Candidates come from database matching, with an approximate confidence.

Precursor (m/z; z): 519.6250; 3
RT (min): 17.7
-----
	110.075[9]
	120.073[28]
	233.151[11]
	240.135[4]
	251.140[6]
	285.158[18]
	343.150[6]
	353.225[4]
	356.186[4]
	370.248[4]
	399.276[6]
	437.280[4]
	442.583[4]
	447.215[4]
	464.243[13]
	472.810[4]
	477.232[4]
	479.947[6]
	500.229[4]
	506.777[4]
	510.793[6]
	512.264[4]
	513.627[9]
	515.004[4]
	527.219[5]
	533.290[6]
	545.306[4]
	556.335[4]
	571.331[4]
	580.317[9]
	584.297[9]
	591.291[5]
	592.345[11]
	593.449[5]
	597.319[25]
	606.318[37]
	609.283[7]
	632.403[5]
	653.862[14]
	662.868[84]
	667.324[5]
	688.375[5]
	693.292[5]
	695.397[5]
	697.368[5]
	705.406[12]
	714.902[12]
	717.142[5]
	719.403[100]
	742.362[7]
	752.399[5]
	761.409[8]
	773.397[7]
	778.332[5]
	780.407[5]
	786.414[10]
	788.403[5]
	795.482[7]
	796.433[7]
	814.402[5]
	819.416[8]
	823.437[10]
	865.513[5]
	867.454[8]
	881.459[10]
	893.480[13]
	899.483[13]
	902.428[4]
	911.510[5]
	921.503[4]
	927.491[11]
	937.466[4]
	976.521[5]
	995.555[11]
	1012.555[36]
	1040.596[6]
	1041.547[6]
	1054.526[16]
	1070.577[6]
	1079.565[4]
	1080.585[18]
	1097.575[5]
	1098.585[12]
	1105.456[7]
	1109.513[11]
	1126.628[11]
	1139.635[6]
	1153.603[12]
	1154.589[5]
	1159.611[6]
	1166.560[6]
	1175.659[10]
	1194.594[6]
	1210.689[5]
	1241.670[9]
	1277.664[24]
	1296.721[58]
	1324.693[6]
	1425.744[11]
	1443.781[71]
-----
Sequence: IGNLFGQHRSTIIT (prob. 0.99)
Modified residues: none | Formula: C69H113N21O20 | Calculated mass: 1555.8471 Da | Intensity explained: 48% | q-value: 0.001 | Source protein: Equilibrative nucleobase transporter 1 (SLC43A3, Q8NBI5) | Species: Homo sapiens | Order not shown by the fragments: G2-N3, G6-H8, S10-T11
Ions assigned: 233.15 y2+ | 285.16 b3+ | 506.78 y9++ | 512.26 b9++ | 513.63 parent-H2O+++ | 545.31 b5+ | 571.33 y10-H2O++ | 580.32 y10++ | 597.32 b11-H2O++ | 606.32 b11++ | 653.86 b12-H2O++ | 662.87 b12++ | 719.40 b13++ | 867.45 b8+ | 995.56 y9-NH3+ | 1012.56 y9+ | 1159.61 y10+ | 1194.59 b11-NH3+ | 1296.72 a12+ | 1324.69 b12+ | 1425.74 y13-H2O+ | 1443.78 y13+

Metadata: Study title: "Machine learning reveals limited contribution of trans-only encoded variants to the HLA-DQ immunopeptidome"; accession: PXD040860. Sample species: Homo sapiens. Recorded for this sample: run type: fraction series; strain: IHW09093; material: HLA-homozygous B lymphoblastoid cells; medium: RPMI with 15% fetal bovine serum and sodium pyruvate; extract: HLA-DQ-bound peptides (SPVL3 antibody affinity eluate); fraction: RP-HPLC fraction 21. Keep in mind that nobody digested this sample with a protease before measuring it. The experiment used TripleTOF 5600 as its mass spectrometer.